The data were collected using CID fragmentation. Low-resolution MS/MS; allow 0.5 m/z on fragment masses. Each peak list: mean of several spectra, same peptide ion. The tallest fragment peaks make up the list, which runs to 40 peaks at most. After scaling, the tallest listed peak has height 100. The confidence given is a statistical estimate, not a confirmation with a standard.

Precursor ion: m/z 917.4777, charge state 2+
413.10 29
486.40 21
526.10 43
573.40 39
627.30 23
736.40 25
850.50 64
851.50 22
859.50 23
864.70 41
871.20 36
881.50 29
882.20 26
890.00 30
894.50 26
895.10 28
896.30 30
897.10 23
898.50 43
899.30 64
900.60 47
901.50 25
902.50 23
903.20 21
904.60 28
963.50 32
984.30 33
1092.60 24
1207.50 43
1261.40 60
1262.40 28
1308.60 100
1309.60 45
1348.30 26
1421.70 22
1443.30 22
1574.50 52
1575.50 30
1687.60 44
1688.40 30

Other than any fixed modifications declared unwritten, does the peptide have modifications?
Yes, cyclisation to pyroglutamate on Q1.

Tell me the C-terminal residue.
K, that is, lysine.

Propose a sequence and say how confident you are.
Q(-17.03)DSVITDEINYSLILK
Estimated confidence: near certain, 99%

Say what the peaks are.
413.10 = b4; 486.40 = y4; 526.10 = b5; 573.40 = y5; 627.30 = b6; 736.40 = y6; 850.50 = y7; 851.50 = y7+i; 871.20 = b8; 963.50 = y8; 984.30 = b9; 1092.60 = y9; 1207.50 = y10; 1261.40 = b11; 1262.40 = b11+i; 1308.60 = y11; 1309.60 = y11+i; 1421.70 = y12; 1574.50 = b14; 1575.50 = b14+i; 1687.60 = b15; 1688.40 = b15+i

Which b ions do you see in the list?
b4, b5, b6, b8, b9, b11, b14 and b15.

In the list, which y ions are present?
y4, y5, y6, y7, y8, y9, y10, y11 and y12.